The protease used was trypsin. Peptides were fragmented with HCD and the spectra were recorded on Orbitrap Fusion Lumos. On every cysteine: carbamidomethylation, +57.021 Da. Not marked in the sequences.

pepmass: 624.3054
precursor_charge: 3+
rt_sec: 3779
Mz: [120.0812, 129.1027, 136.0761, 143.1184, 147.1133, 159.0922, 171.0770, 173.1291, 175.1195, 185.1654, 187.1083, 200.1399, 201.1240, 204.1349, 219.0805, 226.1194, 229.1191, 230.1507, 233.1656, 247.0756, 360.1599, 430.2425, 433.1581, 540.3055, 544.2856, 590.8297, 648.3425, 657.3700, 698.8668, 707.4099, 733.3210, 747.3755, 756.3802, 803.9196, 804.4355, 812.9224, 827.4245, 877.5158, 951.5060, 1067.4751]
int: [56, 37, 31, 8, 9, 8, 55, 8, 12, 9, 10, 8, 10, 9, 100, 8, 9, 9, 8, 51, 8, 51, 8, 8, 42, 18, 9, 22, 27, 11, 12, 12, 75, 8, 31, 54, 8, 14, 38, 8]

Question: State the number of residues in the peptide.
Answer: A total of 16 residues.

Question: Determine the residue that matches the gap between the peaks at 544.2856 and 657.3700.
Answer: The spacing comes out at 113.0844. That corresponds to leucine or isoleucine (L/I), residue mass 113.0841.

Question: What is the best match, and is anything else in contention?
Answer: DM[+15.9949]IDAETKFFINPTGR
Probability: 0.98

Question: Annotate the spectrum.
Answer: {"immonium F": 120.08, "y1": 175.12, "y4": 430.24, "y9++": 540.31, "y5": 544.29, "y10++": 590.83, "y6": 657.37, "y7": 804.44, "y8": 951.51, "b9": 1067.48}

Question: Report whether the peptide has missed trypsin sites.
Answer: The missed-cleavage count is 1, with no cut after K8.

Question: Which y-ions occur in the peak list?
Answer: y1, y4, y5, y6, y7, y8, y9 and y10.

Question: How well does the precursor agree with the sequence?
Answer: The theoretical m/z is 624.3050, which gives an error of +0.7 ppm.

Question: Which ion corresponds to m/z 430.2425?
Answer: m/z 430.2425 is assigned as y4, that is, the last 4 residues (PTGR), charge 1+.